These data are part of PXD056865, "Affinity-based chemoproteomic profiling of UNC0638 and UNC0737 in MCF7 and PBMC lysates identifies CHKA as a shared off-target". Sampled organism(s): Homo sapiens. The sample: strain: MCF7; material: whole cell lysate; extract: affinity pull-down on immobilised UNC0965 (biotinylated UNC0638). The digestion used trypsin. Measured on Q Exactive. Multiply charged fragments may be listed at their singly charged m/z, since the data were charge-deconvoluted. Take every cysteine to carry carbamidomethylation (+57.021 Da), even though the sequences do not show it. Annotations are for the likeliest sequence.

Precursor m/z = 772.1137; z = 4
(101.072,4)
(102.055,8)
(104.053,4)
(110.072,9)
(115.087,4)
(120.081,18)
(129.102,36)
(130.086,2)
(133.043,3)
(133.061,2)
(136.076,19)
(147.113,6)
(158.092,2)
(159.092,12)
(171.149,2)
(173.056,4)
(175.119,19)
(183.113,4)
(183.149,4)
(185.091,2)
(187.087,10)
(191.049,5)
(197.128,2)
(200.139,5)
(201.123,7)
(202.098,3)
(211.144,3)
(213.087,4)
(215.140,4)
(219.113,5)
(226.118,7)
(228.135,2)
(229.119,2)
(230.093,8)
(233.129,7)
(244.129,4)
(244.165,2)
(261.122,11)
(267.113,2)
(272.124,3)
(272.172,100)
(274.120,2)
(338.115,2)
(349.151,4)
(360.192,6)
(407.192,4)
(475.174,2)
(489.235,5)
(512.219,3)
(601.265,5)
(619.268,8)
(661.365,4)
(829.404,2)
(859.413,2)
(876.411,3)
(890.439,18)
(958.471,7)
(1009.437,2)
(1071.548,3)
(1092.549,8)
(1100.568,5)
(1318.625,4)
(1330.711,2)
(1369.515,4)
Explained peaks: {"imm. E": 102.055, "imm. M": 104.053, "imm. H": 110.072, "imm. Y": 136.076, "y1-NH3": 158.092, "imm. W": 159.092, "y1": 175.119, "internal PL-CO": 183.149, "internal PD-CO": 185.091, "internal VE-CO": 201.123, "a1": 202.098, "internal PL": 211.144, "internal PD": 213.087, "internal VE": 229.119, "b1": 230.093, "internal PY-CO": 233.129, "internal KD": 244.129, "internal PY": 261.122, "y2": 272.172, "internal PYV": 360.192, "internal DYK": 407.192, "b3": 475.174, "internal PYVE": 489.235, "y7": 890.439, "y9": 1100.568}
Hits:
#1 [+43.0058]-WMNVGHEDDELKPYVEPLPDYKDPR	0.40
Observed mass: 3084.426 Da